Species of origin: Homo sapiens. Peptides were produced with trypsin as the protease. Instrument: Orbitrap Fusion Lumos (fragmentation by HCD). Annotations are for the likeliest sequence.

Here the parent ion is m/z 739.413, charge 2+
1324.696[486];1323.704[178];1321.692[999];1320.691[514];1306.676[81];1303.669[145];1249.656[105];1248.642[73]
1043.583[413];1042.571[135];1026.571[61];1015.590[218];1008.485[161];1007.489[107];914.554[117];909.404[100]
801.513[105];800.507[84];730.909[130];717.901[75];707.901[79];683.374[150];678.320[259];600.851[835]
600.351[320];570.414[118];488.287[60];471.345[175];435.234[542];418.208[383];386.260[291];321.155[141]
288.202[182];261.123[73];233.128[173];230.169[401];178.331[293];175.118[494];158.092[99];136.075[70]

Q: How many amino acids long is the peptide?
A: 11 residues.

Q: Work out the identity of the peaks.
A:
m/z 136.075: imm. Y
m/z 158.092: y1-17
m/z 175.118: y1
m/z 230.169: tag ion
m/z 321.155: y2-17
m/z 418.208: y3-17
m/z 435.234: y3
m/z 471.345: b2
m/z 570.414: b3
m/z 678.320: y6
m/z 730.909: parent-17^2
m/z 800.507: b5
m/z 914.554: b7
m/z 1007.489: y9
m/z 1015.590: a8
m/z 1026.571: b8-17
m/z 1043.583: b8

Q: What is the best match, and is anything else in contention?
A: LK[TMT6plex]VTEGGEPYR 99%

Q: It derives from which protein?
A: Neutral alpha-glucosidase AB (GANAB, Q14697), residues 268 to 278.

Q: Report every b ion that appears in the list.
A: b2, b3, b5, b7 and b8.

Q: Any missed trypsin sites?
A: It contains 1, located after K2.